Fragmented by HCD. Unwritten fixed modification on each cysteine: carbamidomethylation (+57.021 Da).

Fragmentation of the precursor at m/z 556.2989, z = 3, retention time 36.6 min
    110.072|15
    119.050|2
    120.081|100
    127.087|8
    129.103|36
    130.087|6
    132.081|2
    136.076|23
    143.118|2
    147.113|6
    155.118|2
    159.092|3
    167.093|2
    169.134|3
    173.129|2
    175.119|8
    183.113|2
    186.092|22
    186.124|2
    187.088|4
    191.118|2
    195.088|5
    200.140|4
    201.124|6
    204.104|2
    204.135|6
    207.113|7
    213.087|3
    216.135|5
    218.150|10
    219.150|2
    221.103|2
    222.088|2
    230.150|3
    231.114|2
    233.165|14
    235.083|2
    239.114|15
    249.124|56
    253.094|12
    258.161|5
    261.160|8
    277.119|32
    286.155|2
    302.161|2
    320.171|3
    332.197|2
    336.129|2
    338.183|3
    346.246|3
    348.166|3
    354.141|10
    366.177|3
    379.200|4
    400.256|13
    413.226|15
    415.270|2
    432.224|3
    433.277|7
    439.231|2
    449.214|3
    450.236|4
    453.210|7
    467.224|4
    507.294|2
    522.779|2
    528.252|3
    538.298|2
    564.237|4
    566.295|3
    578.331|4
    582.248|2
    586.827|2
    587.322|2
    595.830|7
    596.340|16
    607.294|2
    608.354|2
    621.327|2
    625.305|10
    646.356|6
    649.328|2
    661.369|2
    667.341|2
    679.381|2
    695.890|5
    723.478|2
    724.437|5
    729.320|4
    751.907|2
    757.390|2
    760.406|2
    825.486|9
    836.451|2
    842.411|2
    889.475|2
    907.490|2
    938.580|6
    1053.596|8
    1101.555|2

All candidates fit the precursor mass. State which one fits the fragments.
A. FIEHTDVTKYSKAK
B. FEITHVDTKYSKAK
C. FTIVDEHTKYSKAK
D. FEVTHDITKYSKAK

D fits best. b and y ions matched to peaks: 10 for A, 11 for B, 10 for C and 15 for D.

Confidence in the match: 99%
Peaks accounted for:
110.07	immonium H
120.08	immonium F
129.10	y1-18
130.09	y1-17
136.08	immonium Y
147.11	y1
200.14	y2-18
201.12	y2-17
216.14	internal SK
218.15	y2
221.10	internal TH-18
230.15	internal TK
239.11	internal TH
249.12	a2
253.09	internal HD
277.12	b2
320.17	internal VTH-18
336.13	internal THD-18
338.18	internal VTH
346.25	y3
354.14	internal THD
366.18	internal HDI
379.20	internal KYS
415.27	y4-18
433.28	y4
450.24	internal YSKA
453.21	internal VTHD
467.22	internal EVTH
507.29	internal KYSK
578.33	y5-18
586.83	y10-18^2+
587.32	y10-17^2+
595.83	y10^2+
596.34	y5
646.36	y11^2+
695.89	y12^2+
724.44	y6
729.32	b6
760.41	y13^2+
825.49	y7
842.41	b7
1053.60	y9